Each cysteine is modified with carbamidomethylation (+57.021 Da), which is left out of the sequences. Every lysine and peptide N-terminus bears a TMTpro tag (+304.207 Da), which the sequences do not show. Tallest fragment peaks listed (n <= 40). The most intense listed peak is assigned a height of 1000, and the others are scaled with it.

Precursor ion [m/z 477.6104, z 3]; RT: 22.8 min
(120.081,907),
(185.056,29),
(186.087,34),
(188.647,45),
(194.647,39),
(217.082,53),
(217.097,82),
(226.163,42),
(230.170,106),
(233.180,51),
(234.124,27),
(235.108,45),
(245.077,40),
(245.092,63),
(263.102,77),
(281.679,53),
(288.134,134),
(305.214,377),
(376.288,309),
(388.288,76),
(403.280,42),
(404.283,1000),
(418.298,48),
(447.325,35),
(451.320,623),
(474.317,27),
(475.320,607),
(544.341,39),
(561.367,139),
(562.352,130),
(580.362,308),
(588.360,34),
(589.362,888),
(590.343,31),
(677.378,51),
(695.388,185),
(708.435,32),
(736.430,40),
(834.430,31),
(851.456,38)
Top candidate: VASMASEK
Probability correct: 0.95
Modifications: only the fixed ones
Calculated mass: 1429.8096 Da
Mass error: -0.2 ppm
Share of listed intensity explained: 52%
Cleavages seen: 5 of 7
Protein match: Ovalbumin (SERPINB14, P01012)
Protein positions: 220-227
Organism: Gallus gallus
Order taken from the database: M4-S6
Peak identities: 404.283 = b1; 451.320 = y1; 475.320 = b2; 305.214 = intact tag; 376.288 = a1; 580.362 = y2; 562.352 = b3; 217.082 = internal SE; 281.679 = y2-H2O^2+; 226.163 = y1^2+; 544.341 = b3-H2O; 851.456 = b6; 447.325 = a2

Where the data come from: Sample species: Homo sapiens. The study asks why Merkel cell carcinoma cells are sensitive to PRMT5 inhibition. Cells were treated with a PRMT5 inhibitor for 4, 8 or 12 days and profiled by multiplexed TMT proteomics, alongside CRISPR screening and transcriptome analysis of detained intron splicing. Experimental condition: material: Merkel cell carcinoma cells. Enzyme used for proteolysis: trypsin. Peptides were fragmented with HCD and the spectra were recorded on Orbitrap Eclipse.